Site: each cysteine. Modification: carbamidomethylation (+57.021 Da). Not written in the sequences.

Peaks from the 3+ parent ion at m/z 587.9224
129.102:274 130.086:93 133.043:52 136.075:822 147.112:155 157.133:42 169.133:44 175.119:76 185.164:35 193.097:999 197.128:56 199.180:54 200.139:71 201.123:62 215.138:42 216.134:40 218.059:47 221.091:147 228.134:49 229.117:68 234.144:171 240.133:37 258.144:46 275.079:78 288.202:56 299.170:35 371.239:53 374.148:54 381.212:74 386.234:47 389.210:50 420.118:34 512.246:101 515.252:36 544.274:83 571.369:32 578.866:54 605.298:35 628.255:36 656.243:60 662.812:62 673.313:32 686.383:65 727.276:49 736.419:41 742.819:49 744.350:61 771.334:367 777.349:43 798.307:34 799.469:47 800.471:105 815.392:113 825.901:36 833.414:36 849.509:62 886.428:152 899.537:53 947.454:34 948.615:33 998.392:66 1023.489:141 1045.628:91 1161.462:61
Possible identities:
  GYGCDSVHAAAEYFSK (prob. 99%)
Mods: only the fixed ones
Formula: C77H108N20O26S
Calculated mass: 1760.7464 Da
Mass error: -0.6 ppm
Matched intensity: 66%
Taxon: Nasonia vitripennis
Precursor neutral mass: 1760.745 Da
Order not shown by the fragments: G1-Y2, S6-V7
Assignments:
129.102 → y1-H2O
130.086 → y1-NH3
133.043 → Imm-C(cam)
136.075 → Imm-Y
147.112 → y1
193.097 → a2
216.134 → y2-H2O
218.059 → int. GC
221.091 → b2
234.144 → y2
381.212 → y3
420.118 → int. GCDS
512.246 → y9²⁺
544.274 → y4
605.298 → y11²⁺
662.812 → y12²⁺
673.313 → y5
742.819 → y13²⁺
744.350 → y6
771.334 → y14²⁺
815.392 → y7
886.428 → y8
1023.489 → y9
Further peaks fit a co-eluting peptide: CNVLDTVPVR (2+, m/z 586.81): y1 175.119, b2 275.079, y3 371.239, b3 374.148, y6 686.383, y7 799.469

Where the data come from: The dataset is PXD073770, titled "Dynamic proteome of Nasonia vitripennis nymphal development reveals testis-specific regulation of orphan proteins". The sample was taken from Nasonia vitripennis. Enzyme: trypsin. MS instrument: Q Exactive HF.